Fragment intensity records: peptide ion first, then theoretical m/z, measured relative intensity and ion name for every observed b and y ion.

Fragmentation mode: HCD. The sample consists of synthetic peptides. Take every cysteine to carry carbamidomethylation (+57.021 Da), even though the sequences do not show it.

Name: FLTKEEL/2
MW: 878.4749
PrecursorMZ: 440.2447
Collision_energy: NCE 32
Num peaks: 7
132.102 380 y1+
261.160 210 b2+
390.187 80 y3+
518.282 310 y4+
619.330 999 y5+
732.414 230 y6+
748.388 70 b6+

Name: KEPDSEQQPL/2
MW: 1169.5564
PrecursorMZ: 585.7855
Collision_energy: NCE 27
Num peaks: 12
132.102 20 y1+
229.155 999 y2+
258.145 20 b2+
357.213 20 y3+
407.682 40 b7++
470.225 30 b4+
471.712 50 b8++
520.238 20 b9++
686.299 90 b6+
814.358 130 b7+
913.426 50 y8+
942.416 739 b8+

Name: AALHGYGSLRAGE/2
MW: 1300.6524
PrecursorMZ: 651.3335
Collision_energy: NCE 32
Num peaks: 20
143.081 40 b2+
148.060 10 y1+
256.166 20 b3+
393.224 170 b4+
432.220 30 y4+
450.246 100 b5+
513.778 40 b10++
523.754 909 y10++
545.304 30 y5+
577.807 30 b12++
580.296 160 y11++
613.309 60 b6+
615.815 70 y12++
632.336 50 y6+
670.331 20 b7+
689.358 240 y7+
852.421 210 y8+
909.442 999 y9+
1046.501 220 y10+
1159.585 30 y11+

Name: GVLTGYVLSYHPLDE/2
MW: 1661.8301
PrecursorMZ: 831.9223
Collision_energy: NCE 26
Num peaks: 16
157.097 270 b2+
270.181 460 b3+
371.229 450 b4+
473.224 619 y4+
591.314 230 b6+
610.283 390 y5+
690.382 320 b7+
773.346 240 y6+
803.466 120 b8+
860.378 999 y7+
973.463 959 y8+
1072.531 639 y9+
1190.620 270 b11+
1235.594 370 y10+
1292.616 779 y11+
1393.663 519 y12+

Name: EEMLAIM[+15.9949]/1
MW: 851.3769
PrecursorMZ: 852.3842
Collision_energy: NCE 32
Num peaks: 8
166.053 999 y1+
259.092 599 b2+
279.137 789 y2+
350.174 220 y3+
390.133 629 b3+
463.258 90 y4+
503.217 160 b4+
574.254 300 b5+

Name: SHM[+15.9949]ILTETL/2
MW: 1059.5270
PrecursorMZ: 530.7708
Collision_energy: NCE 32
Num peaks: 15
132.102 739 y1+
225.098 460 b2+
233.150 999 y2+
299.655 20 b5++
350.178 100 b6++
362.192 30 y3+
372.134 769 b3+
414.700 20 b7++
463.240 20 y4+
465.223 40 b8++
485.218 919 b4+
598.302 639 b5+
699.349 240 b6+
828.392 300 b7+
929.440 80 b8+